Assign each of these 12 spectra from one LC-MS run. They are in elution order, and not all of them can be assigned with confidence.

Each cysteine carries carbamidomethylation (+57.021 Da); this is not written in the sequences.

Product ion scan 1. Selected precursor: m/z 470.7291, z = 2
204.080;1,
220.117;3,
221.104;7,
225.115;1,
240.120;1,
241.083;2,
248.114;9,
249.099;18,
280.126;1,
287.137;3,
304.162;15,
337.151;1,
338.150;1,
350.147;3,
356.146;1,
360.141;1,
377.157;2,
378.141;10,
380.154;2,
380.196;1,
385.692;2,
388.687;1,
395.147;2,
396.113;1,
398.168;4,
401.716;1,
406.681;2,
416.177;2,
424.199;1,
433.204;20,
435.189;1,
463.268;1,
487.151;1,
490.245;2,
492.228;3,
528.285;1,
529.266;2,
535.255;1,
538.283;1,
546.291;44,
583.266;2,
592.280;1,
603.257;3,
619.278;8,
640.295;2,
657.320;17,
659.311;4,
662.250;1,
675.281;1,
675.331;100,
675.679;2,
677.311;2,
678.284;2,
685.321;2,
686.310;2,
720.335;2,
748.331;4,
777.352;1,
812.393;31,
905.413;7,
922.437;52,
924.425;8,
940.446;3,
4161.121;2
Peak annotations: 304.16 y2 +ER, 433.20 y3 +E, 546.29 y4 +I, 675.33 y5 +E, 812.39 y6 +H, 287.14 y2-NH3, 416.18 y3-NH3, 529.27 y4-NH3, 657.32 y5-H2O, 248.11 b2-H2O, 249.10 b2-NH3, 377.16 b3-H2O, 378.14 b3-NH3, 490.25 b4-H2O, 748.33 b6-H2O, 940.45 p, 380.20 int(HEI)
Candidates:
1. QHEIEER	95%

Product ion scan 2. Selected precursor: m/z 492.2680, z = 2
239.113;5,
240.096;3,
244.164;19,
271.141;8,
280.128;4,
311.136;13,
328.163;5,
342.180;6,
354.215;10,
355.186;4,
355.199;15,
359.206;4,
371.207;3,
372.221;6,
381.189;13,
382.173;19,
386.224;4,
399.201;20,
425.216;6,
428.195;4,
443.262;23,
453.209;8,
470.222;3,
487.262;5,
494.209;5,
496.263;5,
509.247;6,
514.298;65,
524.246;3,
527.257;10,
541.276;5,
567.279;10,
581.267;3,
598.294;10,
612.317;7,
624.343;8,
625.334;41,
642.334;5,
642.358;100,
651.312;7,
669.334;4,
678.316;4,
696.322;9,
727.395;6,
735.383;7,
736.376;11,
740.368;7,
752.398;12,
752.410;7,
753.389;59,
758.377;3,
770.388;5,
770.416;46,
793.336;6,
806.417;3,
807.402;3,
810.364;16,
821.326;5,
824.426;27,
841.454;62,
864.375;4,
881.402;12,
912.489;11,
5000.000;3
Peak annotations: 244.16 y2 +PK, 372.22 y3 +Q, 443.26 y4 +A, 514.30 y5 +A, 541.28 b5, 271.14 b5++, 612.32 b6 +A, 740.37 b7 +Q, 355.20 y3-NH3, 453.21 b4-NH3, 524.25 b5-NH3
Candidates:
1. [+42.0106]-MPAKAAQPK	40%

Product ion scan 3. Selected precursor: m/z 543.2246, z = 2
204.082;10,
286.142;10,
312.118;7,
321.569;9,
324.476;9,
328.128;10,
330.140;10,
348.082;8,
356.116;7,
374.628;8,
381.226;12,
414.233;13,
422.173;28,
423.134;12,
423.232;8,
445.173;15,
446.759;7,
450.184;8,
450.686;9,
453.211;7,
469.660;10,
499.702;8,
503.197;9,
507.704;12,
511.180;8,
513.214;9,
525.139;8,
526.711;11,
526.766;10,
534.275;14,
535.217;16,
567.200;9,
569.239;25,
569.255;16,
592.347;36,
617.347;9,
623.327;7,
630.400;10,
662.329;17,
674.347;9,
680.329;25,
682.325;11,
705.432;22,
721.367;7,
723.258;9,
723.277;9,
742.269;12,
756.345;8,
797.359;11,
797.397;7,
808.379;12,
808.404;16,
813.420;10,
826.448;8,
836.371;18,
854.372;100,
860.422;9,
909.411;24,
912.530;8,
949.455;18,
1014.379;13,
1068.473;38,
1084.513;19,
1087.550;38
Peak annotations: 422.17 y3 +CDK, 569.24 y4 +F, 682.33 y5 +I, 797.36 y6 +D, 854.37 y7 +G, 507.70 y8++ +C, 836.37 y7-H2O, 204.08 a2, 286.14 int(GDI), 423.13 int(FCD)
Candidates:
1. ACGDIFCDK	95%

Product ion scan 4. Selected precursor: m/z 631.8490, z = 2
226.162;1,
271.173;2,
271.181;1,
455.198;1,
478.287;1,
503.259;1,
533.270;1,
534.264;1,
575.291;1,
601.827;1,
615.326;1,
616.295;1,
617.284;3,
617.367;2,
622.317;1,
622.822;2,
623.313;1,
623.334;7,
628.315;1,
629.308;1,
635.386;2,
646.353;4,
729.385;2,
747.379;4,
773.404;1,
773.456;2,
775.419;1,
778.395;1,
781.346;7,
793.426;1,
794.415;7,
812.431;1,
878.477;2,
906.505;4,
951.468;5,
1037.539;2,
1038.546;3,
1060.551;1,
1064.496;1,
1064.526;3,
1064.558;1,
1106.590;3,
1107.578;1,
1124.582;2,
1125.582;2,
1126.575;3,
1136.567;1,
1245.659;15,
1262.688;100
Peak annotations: 635.39 y5, 878.48 y7 +EN, 1106.59 y9 +LD, 812.43 b7, 271.18 y2-NH3, 794.42 b7-H2O, 623.33 p-NH3++, 1262.69 p
Candidates:
1. RLDENLAYLR	75%

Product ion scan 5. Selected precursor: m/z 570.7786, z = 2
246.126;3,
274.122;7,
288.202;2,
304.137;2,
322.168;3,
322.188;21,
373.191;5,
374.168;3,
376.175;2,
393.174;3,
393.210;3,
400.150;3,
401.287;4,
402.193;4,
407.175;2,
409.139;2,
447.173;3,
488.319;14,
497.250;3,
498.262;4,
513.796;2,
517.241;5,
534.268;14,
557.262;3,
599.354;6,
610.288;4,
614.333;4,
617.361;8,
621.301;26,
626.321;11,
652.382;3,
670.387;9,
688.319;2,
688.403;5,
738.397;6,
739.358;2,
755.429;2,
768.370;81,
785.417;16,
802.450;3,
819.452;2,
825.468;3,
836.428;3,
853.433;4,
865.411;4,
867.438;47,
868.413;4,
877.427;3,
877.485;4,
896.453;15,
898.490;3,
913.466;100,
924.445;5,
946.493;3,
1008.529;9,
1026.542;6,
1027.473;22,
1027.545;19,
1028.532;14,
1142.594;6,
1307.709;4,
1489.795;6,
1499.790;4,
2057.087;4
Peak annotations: 322.19 y2 +FR, 534.27 y4 +PD, 621.30 y5 +S, 768.37 y6 +F, 867.44 y7 +V, 1027.47 y8 +C, 274.12 b2 +IC, 373.19 b3 +V, 517.24 y4-NH3, 376.18 y6-NH3++, 246.13 a2, 407.18 int(CVF)
Candidates:
1. ICVFSPDFR	98%

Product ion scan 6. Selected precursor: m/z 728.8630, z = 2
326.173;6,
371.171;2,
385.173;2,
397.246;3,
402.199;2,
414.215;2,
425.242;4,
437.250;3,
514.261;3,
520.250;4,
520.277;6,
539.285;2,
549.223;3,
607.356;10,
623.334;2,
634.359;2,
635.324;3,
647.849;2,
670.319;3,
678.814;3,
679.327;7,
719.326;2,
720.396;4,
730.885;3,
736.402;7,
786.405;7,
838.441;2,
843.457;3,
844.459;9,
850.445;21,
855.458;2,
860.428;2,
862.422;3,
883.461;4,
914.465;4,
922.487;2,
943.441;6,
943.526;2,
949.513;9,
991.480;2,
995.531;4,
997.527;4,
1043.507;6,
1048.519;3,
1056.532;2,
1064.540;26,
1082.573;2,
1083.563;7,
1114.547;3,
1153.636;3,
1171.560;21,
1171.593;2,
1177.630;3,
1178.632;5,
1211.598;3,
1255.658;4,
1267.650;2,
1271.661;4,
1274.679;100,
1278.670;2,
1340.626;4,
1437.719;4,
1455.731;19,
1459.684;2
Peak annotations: 786.41 y6, 914.47 y7 +Q, 1043.51 y8 +E, 1114.55 y9 +A, 1171.56 y10 +G, 679.33 y11++ +W, 414.22 b4, 1340.63 y11-NH3, 670.32 y11-H2O++
Candidates:
1. VWGAEQYELSFK	90%

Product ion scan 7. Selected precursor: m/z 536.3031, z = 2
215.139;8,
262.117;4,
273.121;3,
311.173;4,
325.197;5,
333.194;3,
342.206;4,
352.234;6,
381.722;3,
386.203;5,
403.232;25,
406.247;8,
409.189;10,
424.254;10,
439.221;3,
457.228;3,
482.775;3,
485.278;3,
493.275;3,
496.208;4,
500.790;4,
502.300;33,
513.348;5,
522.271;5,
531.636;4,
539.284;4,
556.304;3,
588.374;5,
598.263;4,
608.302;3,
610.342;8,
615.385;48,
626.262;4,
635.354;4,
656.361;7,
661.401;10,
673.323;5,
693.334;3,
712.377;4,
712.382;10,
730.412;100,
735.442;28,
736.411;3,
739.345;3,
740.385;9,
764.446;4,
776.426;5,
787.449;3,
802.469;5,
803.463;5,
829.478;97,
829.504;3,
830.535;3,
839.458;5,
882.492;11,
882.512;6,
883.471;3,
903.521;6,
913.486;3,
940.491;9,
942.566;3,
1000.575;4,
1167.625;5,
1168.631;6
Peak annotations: 403.23 y3 +LDR, 502.30 y4 +V, 615.39 y5 +L, 730.41 y6 +D, 829.48 y7 +V, 942.57 y8 +I, 342.21 b3 +EIV, 457.23 b4 +D, 273.12 y2-NH3, 386.20 y3-NH3, 485.28 y4-NH3, 439.22 b4-H2O, 215.14 a2
Candidates:
1. EIVDLVLDR	90%

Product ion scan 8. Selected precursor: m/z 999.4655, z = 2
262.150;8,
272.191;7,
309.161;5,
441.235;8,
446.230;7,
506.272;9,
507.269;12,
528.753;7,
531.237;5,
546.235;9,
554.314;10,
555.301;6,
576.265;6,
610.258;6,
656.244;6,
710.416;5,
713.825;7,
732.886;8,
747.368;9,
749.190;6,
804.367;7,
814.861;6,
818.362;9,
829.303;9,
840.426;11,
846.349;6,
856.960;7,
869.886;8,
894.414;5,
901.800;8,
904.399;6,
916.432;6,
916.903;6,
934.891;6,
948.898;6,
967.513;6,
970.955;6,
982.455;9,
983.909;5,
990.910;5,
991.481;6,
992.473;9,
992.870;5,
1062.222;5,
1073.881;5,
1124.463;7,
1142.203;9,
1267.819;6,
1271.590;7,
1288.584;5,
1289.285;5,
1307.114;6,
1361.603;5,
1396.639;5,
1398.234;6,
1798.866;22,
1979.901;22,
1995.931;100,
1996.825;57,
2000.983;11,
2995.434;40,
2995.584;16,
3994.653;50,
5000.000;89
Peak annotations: 262.15 y2 +SR, 506.27 y4 +LM, 967.51 y8, 546.24 b5, 846.35 b7 +NW
Candidates:
1. NSWGTNWGQQGYILMSR	50%
2. SATPSSRRSGSPSSEFDSR	15%
Different peptides fit this precursor.

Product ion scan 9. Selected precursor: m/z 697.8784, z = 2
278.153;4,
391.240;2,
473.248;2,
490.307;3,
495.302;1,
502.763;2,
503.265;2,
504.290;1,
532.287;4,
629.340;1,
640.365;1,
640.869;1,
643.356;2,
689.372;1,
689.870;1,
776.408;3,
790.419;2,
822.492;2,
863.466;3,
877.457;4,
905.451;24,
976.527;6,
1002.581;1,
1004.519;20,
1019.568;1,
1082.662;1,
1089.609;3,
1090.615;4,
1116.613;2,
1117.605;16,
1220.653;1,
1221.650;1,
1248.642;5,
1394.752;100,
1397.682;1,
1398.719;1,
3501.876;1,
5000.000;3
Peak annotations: 278.15 y2 +MK, 391.24 y3 +I, 490.31 y4 +V, 863.47 y7 +PFE, 1019.57 y8 +R, 640.37 y10++ +FL, 532.29 b4, 629.34 b5 +P, 776.41 b6 +F, 905.45 b7 +E, 1004.52 b8 +V, 502.76 b8++, 1117.61 b9 +I, 1248.64 b10 +M, 504.29 a4, 877.46 a7, 976.53 a8, 1089.61 a9, 1220.65 a10, 689.37 p-NH3++, 1394.75 p, 503.27 b8++ M+1, 640.87 y10++ M+1, 689.87 p-NH3++ M+1, 1090.62 a9 M+1, 1221.65 a10 M+1
Candidates:
1. DFLRPFEVIMK	99%

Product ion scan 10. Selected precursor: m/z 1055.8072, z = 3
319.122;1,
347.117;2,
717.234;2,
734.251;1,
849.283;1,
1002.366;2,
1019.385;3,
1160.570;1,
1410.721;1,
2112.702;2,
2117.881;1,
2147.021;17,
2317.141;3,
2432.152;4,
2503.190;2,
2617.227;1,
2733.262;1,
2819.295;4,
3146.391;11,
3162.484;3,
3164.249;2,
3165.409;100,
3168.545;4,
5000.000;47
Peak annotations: 2819.30 y25, 347.12 b2 +CW, 2117.88 b18, 319.12 a2, 3165.41 p
Candidates:
1. CWTDNADGIPTTEVWSFHTGNDIELMR	30%

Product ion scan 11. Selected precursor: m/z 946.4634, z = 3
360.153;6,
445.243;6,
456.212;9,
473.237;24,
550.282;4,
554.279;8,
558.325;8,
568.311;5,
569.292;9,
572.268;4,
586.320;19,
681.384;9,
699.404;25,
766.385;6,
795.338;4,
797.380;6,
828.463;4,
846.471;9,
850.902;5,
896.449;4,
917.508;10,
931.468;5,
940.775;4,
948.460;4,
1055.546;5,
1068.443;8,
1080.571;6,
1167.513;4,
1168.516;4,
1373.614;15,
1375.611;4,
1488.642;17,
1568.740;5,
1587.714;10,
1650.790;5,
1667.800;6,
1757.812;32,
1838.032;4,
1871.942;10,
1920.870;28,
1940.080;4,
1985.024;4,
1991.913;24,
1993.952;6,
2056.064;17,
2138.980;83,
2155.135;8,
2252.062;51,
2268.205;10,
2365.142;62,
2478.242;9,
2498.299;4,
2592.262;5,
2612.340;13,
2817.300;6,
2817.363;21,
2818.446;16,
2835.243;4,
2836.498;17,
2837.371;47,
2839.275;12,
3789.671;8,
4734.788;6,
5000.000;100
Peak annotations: no ion series assigned
Candidates: unidentified

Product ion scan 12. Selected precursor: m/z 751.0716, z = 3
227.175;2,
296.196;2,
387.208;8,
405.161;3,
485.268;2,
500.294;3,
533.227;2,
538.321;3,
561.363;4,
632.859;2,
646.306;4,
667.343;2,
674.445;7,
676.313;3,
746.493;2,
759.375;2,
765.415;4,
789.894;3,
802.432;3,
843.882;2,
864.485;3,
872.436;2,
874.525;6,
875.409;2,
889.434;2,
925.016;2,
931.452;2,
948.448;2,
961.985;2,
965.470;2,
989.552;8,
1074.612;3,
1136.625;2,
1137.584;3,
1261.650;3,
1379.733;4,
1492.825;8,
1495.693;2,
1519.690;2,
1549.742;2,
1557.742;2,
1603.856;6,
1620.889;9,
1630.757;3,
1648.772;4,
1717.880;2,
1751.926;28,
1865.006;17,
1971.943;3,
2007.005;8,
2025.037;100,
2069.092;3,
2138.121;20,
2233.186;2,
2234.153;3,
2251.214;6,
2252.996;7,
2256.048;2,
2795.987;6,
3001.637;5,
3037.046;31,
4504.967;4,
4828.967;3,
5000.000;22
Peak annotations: 561.36 y5, 674.45 y6 +L, 874.53 y8 +EA, 989.55 y9 +D, 1136.63 y10 +F, 632.86 y11++ +K, 1379.73 y12 +D, 1492.83 y13 +L, 1620.89 y14 +Q, 1751.93 y15 +M, 1865.01 y16 +L, 2025.04 y17 +C, 2138.12 y18 +I, 227.18 b2 +II, 387.21 b3 +C, 500.29 b4 +L, 759.38 b6 +MQ, 1603.86 y14-NH3, 802.43 y14-NH3++, 2007.01 y17-H2O, 2251.21 p, 405.16 int(CLM), 485.27 int(QLDK)
Candidates:
1. IICLMQLDKFDEALTTVIK	50%
2. IICLMQLDKFDEALTTIVK	50%
Different peptides fit this precursor.

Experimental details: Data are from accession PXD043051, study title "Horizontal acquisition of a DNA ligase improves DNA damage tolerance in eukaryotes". The biological material was derived from Adineta vaga. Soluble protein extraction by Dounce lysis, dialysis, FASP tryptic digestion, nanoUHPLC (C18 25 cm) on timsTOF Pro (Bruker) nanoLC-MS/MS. Conditions of this sample: material: whole animal soluble protein extract. Enzyme: trypsin. Instrument of acquisition: timsTOF Pro.